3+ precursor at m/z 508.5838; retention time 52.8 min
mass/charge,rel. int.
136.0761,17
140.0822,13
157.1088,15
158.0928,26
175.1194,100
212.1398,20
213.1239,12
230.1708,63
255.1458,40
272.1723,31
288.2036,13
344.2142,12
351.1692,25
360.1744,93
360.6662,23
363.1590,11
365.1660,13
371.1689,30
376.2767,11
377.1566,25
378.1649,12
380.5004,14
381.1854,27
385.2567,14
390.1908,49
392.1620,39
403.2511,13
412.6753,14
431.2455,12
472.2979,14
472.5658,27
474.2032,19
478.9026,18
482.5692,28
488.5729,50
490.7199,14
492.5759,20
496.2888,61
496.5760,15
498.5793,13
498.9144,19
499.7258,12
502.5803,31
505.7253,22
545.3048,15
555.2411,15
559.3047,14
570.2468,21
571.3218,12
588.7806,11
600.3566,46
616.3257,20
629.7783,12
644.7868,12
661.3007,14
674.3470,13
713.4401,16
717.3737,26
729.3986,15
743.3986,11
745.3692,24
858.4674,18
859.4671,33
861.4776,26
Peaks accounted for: none
Candidate: unidentified
Neutral mass: 1522.730 Da

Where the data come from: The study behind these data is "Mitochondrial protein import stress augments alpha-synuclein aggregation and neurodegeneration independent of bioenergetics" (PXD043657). The sample was obtained from Mus musculus. Recorded for this sample: material: spinal cord, Triton X-100 insoluble fraction; extract: 0.5% Triton X-100 insoluble fraction. Cleaved with trypsin. MS instrument: Orbitrap Fusion Lumos.